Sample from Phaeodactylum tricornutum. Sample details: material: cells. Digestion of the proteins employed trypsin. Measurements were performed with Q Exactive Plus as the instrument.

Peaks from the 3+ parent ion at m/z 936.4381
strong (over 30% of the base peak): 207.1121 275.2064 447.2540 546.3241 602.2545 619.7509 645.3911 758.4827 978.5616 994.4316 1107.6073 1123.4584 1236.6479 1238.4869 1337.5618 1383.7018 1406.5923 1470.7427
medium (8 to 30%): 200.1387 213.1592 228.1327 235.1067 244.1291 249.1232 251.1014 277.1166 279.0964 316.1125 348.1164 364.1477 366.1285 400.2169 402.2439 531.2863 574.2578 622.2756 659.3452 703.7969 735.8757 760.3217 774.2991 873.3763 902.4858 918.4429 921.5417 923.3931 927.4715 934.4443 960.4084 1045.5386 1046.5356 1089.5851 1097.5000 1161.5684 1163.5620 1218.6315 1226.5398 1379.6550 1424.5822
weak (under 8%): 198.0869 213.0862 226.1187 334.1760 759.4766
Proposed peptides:
- YDSVHGTYAEDVSFEEGYLVVGDKK (confident)
Modified residues: none; Monoisotopic mass: 2806.2974 Da; Mass error: -1.7 ppm; Bonds covered: 19 of 24; Observed mass: 2806.292 Da; Order taken from the database: Y1-D2, V4-H5, G6-T7, G22-D23
Marked peaks: internal YA-CO = 207.1121 | internal LV = 213.1592 | internal YA = 235.1067 | internal DK = 244.1291 | internal FE-CO = 249.1232 | a2 = 251.1014 | y2 = 275.2064 | internal FE = 277.1166 | b2 = 279.0964 | internal AED = 316.1125 | internal VSF = 334.1760 | b3-H2O = 348.1164 | internal YAE = 364.1477 | b3 = 366.1285 | internal VGDK = 400.2169 | y4 = 447.2540 | y5 = 546.3241 | a5 = 574.2578 | b5 = 602.2545 | b11++ = 619.7509 | y6 = 645.3911 | b13-H2O++ = 703.7969 | y13++ = 735.8757 | y7 = 758.4827 | b7 = 760.3217 | y8 = 921.5417 | b8 = 923.3931 | y17-NH3++ = 934.4443 | y9 = 978.5616 | b9 = 994.4316 | y10-H2O = 1089.5851 | y10 = 1107.6073 | b10 = 1123.4584 | y21-NH3++ = 1163.5620 | y11-H2O = 1218.6315 | y11 = 1236.6479 | b11 = 1238.4869 | b12 = 1337.5618 | y12 = 1383.7018 | b13-H2O = 1406.5923 | b13 = 1424.5822 | y13 = 1470.7427